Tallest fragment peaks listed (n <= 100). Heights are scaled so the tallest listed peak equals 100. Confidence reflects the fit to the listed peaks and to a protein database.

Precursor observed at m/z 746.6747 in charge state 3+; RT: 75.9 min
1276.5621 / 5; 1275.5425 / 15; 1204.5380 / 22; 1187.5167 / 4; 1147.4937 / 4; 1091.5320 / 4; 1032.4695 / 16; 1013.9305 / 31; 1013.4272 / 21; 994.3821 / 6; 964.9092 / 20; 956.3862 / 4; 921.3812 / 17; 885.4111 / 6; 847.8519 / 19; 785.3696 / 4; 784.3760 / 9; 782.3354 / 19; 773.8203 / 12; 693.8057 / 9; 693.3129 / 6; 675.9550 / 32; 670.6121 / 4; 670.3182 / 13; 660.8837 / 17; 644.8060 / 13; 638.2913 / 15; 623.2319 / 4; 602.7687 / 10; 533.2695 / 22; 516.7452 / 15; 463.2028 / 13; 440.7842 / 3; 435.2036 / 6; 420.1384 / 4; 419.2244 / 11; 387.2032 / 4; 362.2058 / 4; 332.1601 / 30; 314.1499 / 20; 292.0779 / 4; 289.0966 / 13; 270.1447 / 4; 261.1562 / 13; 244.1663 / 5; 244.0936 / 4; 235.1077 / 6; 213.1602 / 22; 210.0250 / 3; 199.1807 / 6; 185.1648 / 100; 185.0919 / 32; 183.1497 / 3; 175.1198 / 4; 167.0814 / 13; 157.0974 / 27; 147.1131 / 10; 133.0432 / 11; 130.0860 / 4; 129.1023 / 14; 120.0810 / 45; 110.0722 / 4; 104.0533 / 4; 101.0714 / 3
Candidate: VIPSFMC(+57.02)QAGDFTNHNGTGGK
Estimated probability: 99%
Modified residues: carbamidomethylation on C7
Chemical formula: C95H144N28O31S2
Intensity explained: 87%
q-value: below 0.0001
Taxon: Homo sapiens
Order not shown by the fragments: V1-I2, C7-Q8
Assigned peaks: 185.1648 -> a2; 120.0810 -> imm F; 185.0919 -> internal PS; 675.9550 -> y19^3; 1013.9305 -> y19^2 iso1; 332.1601 -> internal PSF; 157.0974 -> internal PS-CO; 1204.5380 -> y12; 213.1602 -> b2; 533.2695 -> y6; 1013.4272 -> y19^2; 964.9092 -> y18^2; 314.1499 -> internal PSF-H2O; 782.3354 -> y15^2; 847.8519 -> y16^2; 921.3812 -> y17^2; 1032.4695 -> y10; 516.7452 -> y10^2; 638.2913 -> y13^2; 129.1023 -> y1-H2O; 289.0966 -> internal C(+57.02)Q; 463.2028 -> internal PSFM; 167.0814 -> internal PS-H2O; 261.1562 -> y3; 670.3182 -> y7; 773.8203 -> y15-NH3^2; 133.0432 -> imm C(cam); 419.2244 -> y5; 147.1131 -> y1; 602.7687 -> y12^2; 784.3760 -> y8; 693.8057 -> y14-NH3^2; 235.1077 -> internal SF; 693.3129 -> y14-H2O^2; 885.4111 -> y9; 1147.4937 -> y11; 1187.5167 -> y12-NH3; 623.2319 -> internal PSFMC(+57.02); 956.3862 -> y18-NH3^2; 244.0936 -> internal AGD; 292.0779 -> internal MC(+57.02); 362.2058 -> y4; 420.1384 -> internal MC(+57.02)Q; 104.0533 -> imm M; 110.0722 -> imm H; 130.0860 -> y1-NH3; 101.0714 -> imm Q

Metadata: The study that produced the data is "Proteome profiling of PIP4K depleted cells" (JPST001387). The sample material stems from Homo sapiens. Sample details: strain: U2OS; material: cells. Digestion of the proteins employed trypsin. Run on Q Exactive.